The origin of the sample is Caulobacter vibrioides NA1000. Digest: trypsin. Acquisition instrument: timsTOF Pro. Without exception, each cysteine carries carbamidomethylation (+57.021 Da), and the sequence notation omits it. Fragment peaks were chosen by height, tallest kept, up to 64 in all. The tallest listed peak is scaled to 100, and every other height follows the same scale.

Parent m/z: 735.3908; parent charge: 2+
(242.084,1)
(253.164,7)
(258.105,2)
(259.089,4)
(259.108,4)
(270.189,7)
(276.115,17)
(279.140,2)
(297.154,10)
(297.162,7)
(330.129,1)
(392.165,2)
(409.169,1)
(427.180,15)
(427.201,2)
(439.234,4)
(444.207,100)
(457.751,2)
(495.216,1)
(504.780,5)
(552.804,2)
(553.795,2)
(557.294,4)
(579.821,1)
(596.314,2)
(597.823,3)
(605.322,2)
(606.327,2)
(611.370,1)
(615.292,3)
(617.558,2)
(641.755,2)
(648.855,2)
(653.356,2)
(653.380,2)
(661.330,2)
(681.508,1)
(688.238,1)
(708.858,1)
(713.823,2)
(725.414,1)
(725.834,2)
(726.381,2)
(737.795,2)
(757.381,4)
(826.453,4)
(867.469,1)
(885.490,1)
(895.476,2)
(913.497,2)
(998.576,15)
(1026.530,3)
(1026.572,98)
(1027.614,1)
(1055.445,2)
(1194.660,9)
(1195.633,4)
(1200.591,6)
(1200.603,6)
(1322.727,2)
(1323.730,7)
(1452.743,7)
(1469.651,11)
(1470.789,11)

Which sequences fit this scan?
#1 IRPPFNTSIPAQE: 0.99

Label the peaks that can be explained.
253.164 b2-NH3+ | 258.105 y2-H2O+ | 259.089 y2-NH3+ | 270.189 b2+ | 276.115 y2+ | 297.154 PAQ internal | 330.129 y3-NH3+ | 427.180 y4-NH3+ | 444.207 y4+ | 504.780 b9-H2O++ | 553.795 b10-NH3++ | 557.294 y5+ | 611.370 b5+ | 653.356 b12-NH3++ | 725.414 b6+ | 726.381 p-H2O++ | 826.453 b7+ | 885.490 a8+ | 895.476 b8-H2O+ | 913.497 b8+ | 998.576 a9+ | 1026.572 b9+ | 1194.660 b11+ | 1200.591 y11+ | 1322.727 b12+

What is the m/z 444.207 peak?
m/z 444.207 is labelled y4+, which refers to the last 4 residues (PAQE), charge 1+.